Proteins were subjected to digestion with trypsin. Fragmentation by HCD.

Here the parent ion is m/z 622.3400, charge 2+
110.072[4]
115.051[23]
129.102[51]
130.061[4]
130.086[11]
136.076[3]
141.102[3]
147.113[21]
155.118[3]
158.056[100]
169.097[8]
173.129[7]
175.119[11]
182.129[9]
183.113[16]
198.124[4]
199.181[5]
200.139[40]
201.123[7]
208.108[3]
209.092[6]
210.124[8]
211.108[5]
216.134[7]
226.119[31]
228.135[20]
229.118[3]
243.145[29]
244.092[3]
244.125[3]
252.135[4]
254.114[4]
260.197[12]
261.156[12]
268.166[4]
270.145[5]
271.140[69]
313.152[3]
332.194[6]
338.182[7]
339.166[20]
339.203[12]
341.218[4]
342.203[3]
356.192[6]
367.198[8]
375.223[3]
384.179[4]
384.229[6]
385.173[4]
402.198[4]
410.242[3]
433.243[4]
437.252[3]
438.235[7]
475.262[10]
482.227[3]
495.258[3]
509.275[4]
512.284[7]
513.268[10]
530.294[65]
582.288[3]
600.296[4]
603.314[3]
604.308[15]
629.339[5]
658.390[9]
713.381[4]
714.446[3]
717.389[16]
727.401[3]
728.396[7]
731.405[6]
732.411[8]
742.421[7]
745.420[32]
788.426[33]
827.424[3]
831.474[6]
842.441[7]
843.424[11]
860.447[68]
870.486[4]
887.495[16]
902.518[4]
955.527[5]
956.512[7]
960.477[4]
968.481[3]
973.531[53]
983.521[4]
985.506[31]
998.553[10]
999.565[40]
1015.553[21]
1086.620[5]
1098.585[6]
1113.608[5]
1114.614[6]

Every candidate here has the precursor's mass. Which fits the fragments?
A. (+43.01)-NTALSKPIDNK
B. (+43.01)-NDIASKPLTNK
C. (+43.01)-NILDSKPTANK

Answer C: (+43.01)-NILDSKPTANK. Totals of matched b and y ions: 5 for A, 5 for B and 14 for C.

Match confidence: very likely
Peaks accounted for: 147.113 y(1), 261.156 y(2), 332.194 y(3), 433.243 y(4), 530.294 y(5), 658.390 y(6), 745.420 y(7), 860.447 y(8), 973.531 y(9), 1086.620 y(10), 158.056 b(1), 271.140 b(2), 384.229 b(3), 983.521 b(9), 129.102 y(1)-H2O, 130.086 y(1)-NH3, 512.284 y(5)-H2O, 513.268 y(5)-NH3, 728.396 y(7)-NH3, 842.441 y(8)-H2O, 843.424 y(8)-NH3, 955.527 y(9)-H2O, 956.512 y(9)-NH3, 254.114 b(2)-NH3, 367.198 b(3)-NH3, 482.227 b(4)-NH3, 130.061 a(1), 243.145 a(2), 198.124 int SK-H2O, 201.123 int LD-CO, 216.134 int SK, 229.118 int LD, 252.135 int PTA-H2O, 270.145 int PTA, 342.203 int ILD